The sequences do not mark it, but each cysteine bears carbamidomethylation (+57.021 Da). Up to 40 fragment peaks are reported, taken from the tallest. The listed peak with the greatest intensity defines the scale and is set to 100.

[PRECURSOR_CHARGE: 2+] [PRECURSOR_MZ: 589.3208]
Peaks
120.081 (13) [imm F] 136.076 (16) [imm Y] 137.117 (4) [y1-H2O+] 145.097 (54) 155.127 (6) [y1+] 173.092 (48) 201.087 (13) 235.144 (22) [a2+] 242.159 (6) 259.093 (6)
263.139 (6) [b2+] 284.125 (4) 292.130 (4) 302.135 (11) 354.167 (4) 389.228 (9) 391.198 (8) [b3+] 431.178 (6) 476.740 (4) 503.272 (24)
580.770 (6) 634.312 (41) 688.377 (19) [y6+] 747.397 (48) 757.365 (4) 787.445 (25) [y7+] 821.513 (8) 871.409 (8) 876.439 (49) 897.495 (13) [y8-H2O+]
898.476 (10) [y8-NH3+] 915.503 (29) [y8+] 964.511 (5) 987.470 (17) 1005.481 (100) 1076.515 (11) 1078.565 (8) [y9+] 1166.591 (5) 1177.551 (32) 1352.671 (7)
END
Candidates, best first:
1. VYQVFESVAK[Label:13C(6)15N(2)]	almost certain
Modified residues: a heavy SILAC label on K10 | Mass error: +0.0 ppm | Share of listed intensity explained: 25% | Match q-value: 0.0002 | Species: Homo sapiens | Precursor neutral mass: 1176.627 Da

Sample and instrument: This one is from Homo sapiens. Conditions of this sample: strain: Jurkat T cells with heavy-labelled Raji B cells; material: PD-1-OST affinity-purified complexes from cell lysate; extract: Strep-Tactin affinity purification. Proteins were digested with trypsin. Data acquired on Orbitrap Fusion Lumos. Charge deconvolution was applied to those fragments whose charge was readable.